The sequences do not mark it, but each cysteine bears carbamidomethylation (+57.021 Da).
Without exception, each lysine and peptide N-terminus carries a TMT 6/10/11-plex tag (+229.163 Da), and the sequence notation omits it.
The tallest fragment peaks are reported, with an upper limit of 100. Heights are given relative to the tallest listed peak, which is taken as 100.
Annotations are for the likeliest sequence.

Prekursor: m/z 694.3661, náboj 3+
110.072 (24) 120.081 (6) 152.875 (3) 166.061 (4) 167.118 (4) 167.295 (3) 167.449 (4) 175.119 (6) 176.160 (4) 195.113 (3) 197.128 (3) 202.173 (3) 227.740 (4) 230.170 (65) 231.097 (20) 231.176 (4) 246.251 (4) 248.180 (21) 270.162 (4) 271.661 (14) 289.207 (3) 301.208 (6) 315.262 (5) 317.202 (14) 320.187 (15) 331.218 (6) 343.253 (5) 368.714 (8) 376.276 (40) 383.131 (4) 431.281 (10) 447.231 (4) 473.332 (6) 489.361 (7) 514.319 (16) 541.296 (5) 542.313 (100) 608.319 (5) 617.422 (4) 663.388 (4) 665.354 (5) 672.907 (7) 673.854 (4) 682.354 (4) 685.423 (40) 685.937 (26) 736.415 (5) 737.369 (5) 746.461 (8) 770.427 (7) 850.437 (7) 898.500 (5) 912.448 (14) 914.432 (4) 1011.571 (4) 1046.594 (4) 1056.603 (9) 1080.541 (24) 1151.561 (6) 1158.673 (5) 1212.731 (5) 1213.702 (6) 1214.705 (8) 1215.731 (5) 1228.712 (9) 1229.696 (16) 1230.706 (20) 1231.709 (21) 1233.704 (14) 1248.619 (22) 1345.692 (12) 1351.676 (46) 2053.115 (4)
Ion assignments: 231.097 [y2], 912.448 [y8], 1080.541 [y10], 1151.561 [y11], 1248.619 [y12], 1345.692 [y13], 317.202 [b1], 542.313 [b3], 736.415 [b5], 289.207 [a1], 514.319 [a3], 608.319 [int(PAPARD)], 682.354 [int(PARDEL)], 230.170 [cleaved tag], 231.176 [cleaved tag isotope]
Call: SPQPPPPAPAPARDELPD
Reliability: 90%
Mods: only the fixed ones | Elemental formula: C90[13C]4H146N23[15N]O29 | Calculated monoisotopic mass: 2080.0792 Da | Precursor error: -1.3 ppm | Bond coverage: 8 of 17 | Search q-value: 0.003 | Taxon: Homo sapiens | Measured neutral mass: 2080.076 Da | Specificity: one end was not made by the enzyme

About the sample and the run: Source species: Homo sapiens. Experimental condition: material: vitreous humor. Proteins were proteolysed with trypsin. MS/MS on Orbitrap Exploris 480, fragmentation by HCD.